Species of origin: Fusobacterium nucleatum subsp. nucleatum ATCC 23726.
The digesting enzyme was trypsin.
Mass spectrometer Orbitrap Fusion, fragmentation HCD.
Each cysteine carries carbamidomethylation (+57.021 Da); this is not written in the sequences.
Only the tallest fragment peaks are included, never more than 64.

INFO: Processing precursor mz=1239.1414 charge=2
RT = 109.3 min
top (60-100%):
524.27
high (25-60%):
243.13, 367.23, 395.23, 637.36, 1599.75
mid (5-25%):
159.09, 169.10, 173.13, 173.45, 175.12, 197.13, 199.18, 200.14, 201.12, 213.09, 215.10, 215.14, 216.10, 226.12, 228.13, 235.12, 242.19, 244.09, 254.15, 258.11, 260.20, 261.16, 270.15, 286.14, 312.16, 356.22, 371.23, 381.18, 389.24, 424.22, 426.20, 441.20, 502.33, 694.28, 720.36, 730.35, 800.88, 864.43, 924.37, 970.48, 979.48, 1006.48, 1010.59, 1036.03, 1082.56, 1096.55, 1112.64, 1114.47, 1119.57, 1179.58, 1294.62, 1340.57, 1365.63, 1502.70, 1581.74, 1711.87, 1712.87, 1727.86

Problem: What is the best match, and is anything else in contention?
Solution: (-17.03)-QGILELIKPHADSGETESSIELK (confidence 99%)

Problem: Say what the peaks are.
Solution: 260.20 [y2]; 389.24 [y3]; 502.33 [y4]; 1179.58 [y11]; 1365.63 [y13]; 1502.70 [y14]; 1599.75 [y15]; 1727.86 [y16]; 864.43 [y16^2]; 395.23 [b4]; 524.27 [b5]; 637.36 [b6]; 242.19 [y2-H2O]; 371.23 [y3-H2O]; 1581.74 [y15-H2O]; 979.48 [b19-H2O^2]; 1036.03 [b20-H2O^2]; 254.15 [a3]; 367.23 [a4]; 173.13 [internal SI-CO]; 201.12 [internal SI]; 215.14 [internal LE-CO]; 235.12 [internal PH]; 243.13 [internal LE]; 356.22 [internal ILE]

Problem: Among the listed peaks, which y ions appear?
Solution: y2, y3, y4, y11, y13, y14, y15 and y16.